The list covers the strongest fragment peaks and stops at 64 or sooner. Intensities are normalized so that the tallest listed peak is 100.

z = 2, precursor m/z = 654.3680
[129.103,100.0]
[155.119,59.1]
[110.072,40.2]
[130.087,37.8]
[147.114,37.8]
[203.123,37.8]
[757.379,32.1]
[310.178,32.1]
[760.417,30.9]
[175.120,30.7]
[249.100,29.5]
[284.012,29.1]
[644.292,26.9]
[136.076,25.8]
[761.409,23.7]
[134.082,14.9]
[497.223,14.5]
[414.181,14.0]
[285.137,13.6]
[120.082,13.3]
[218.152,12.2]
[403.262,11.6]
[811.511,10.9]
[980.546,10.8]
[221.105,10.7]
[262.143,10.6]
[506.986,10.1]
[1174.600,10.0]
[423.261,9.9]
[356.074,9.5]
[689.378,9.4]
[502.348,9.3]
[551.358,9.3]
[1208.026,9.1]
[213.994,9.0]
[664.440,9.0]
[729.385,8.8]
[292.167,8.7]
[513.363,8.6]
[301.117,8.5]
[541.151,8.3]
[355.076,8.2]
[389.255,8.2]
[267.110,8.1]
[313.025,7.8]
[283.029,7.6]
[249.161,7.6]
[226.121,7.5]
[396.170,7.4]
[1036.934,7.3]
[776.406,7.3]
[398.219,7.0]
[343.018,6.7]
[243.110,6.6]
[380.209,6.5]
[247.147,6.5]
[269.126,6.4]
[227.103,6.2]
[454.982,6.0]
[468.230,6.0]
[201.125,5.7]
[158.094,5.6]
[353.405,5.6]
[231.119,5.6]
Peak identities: 110.072 Imm-H | 120.082 Imm-F | 129.103 y1-H2O+ | 130.087 y1-NH3+ | 136.076 Imm-Y | 147.114 y1+ | 203.123 a2+ | 231.119 b2+ | 292.167 y2-H2O+ | 310.178 y2+ | 389.255 int FIK | 396.170 int EHF-H2O | 398.219 int HFI | 414.181 int EHF | 423.261 y3+ | 497.223 b4+ | 551.358 y4+ | 644.292 b5+ | 664.440 y5+ | 729.385 a6+ | 757.379 b6+ | 811.511 y6+ | 980.546 b8-H2O+
Candidates, best first: {"VMEHFIKLYK": "confident, 99%"}
Precursor mass error: +8.2 ppm
Matched intensity: 51%
Organism: Homo sapiens
Measured neutral mass: 1306.721 Da

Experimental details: Species: Homo sapiens. The proteins were cleaved with trypsin. Fragmentation: HCD.